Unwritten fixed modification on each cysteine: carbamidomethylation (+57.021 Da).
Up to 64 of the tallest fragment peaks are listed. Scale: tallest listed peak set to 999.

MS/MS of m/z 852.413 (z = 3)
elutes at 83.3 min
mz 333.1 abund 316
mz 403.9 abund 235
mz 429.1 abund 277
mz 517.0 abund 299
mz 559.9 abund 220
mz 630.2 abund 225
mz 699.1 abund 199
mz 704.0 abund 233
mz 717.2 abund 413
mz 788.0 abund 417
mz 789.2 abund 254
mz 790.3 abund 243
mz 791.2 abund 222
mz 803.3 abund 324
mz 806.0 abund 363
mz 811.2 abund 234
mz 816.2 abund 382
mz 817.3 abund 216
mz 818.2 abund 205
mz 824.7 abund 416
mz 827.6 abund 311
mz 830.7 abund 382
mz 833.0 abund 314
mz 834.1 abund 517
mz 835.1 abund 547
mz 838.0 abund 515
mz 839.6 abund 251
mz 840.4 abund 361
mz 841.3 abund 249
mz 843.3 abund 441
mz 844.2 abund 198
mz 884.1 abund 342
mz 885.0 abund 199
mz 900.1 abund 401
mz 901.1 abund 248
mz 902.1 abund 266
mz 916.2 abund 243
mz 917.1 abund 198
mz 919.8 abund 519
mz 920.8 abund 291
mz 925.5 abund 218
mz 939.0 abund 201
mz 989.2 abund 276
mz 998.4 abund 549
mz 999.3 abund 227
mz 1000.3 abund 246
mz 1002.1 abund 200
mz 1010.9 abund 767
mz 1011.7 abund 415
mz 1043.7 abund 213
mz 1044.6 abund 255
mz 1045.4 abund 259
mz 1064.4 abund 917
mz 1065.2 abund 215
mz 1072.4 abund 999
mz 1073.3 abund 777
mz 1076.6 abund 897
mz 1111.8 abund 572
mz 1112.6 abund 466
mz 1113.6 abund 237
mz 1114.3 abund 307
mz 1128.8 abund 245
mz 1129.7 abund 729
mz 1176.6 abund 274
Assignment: DTLVMGADNYQTESEIASLLAEGK (0.99)
Modified residues: none; Formula: C108H175N27O42S; Calculated mass: 2554.2109 Da; Matched intensity: 32%; Bonds covered: 11 of 23; Residues the ladder does not order: D1-V4, G6-D8, N9-E15, G23-K24
Fragment ions:
1064.4  y20²⁺
1076.6  b20²⁺
1010.9  b19-H2O²⁺
1111.8  b21²⁺
998.4  y19²⁺
919.8  b17²⁺
717.2  y7
884.1  b16²⁺
803.3  b8
333.1  y3
827.6  b15²⁺
517.0  y5
429.1  b4
1176.6  b22²⁺
403.9  y4
630.2  y6

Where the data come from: The peptides result from digestion with trypsin. Fragmentation: CID. The fragment scans are low resolution (about ±0.5 m/z).